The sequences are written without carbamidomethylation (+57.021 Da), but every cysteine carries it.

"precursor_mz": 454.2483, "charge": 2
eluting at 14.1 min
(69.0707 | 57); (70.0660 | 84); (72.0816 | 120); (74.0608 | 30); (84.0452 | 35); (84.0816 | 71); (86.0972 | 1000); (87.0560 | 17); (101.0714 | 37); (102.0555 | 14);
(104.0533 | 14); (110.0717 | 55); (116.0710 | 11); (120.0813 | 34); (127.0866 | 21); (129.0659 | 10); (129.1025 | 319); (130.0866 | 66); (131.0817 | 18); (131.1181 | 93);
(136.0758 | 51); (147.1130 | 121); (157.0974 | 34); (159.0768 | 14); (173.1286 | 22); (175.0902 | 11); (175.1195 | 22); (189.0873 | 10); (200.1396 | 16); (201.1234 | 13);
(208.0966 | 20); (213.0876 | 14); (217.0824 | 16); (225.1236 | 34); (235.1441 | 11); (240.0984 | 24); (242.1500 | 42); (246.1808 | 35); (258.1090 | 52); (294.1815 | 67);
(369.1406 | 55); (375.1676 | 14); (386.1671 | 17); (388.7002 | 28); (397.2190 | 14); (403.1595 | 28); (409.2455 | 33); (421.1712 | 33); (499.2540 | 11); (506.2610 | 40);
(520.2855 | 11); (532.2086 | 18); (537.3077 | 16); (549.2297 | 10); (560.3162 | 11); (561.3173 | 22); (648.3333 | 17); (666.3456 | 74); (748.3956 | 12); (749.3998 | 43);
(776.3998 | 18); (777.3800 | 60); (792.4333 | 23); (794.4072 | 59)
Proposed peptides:
  IQEQYVK	99%
Calculated mass: 906.4811 Da; Mass error: +1.1 ppm; Matched intensity: 71%; Bonds covered: 6 of 6; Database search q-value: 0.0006
Interpreted peaks:
(69.0707 | 57) ?; (70.0660 | 84) ?; (72.0816 | 120) imm. V; (74.0608 | 30) ?; (84.0452 | 35) imm. E-H2O; (84.0816 | 71) imm. K-NH3; (86.0972 | 1000) imm. L/I; (87.0560 | 17) ?; (101.0714 | 37) imm. Q; (102.0555 | 14) imm. E;
(104.0533 | 14) ?; (110.0717 | 55) ?; (116.0710 | 11) ?; (120.0813 | 34) ?; (127.0866 | 21) ?; (129.0659 | 10) ?; (129.1025 | 319) y1-H2O; (130.0866 | 66) y1-NH3; (131.0817 | 18) ?; (131.1181 | 93) ?;
(136.0758 | 51) imm. Y; (147.1130 | 121) y1; (157.0974 | 34) ?; (159.0768 | 14) ?; (173.1286 | 22) ?; (175.0902 | 11) ?; (175.1195 | 22) ?; (189.0873 | 10) ?; (200.1396 | 16) ?; (201.1234 | 13) ?;
(208.0966 | 20) ?; (213.0876 | 14) ?; (217.0824 | 16) ?; (225.1236 | 34) b2-NH3; (235.1441 | 11) ?; (240.0984 | 24) internal QE-H2O; (242.1500 | 42) b2; (246.1808 | 35) y2; (258.1090 | 52) internal QE; (294.1815 | 67) ?;
(369.1406 | 55) ?; (375.1676 | 14) ?; (386.1671 | 17) internal QEQ; (388.7002 | 28) y6-H2O²⁺; (397.2190 | 14) ?; (403.1595 | 28) internal EQY-H2O; (409.2455 | 33) y3; (421.1712 | 33) internal EQY; (499.2540 | 11) b4; (506.2610 | 40) ?;
(520.2855 | 11) ?; (532.2086 | 18) ?; (537.3077 | 16) y4; (549.2297 | 10) internal QEQY; (560.3162 | 11) ?; (561.3173 | 22) ?; (648.3333 | 17) y5-H2O; (666.3456 | 74) y5; (748.3956 | 12) ?; (749.3998 | 43) ?;
(776.3998 | 18) y6-H2O; (777.3800 | 60) y6-NH3; (792.4333 | 23) ?; (794.4072 | 59) y6

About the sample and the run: Proteins were proteolysed with trypsin. Ions fragmented via HCD.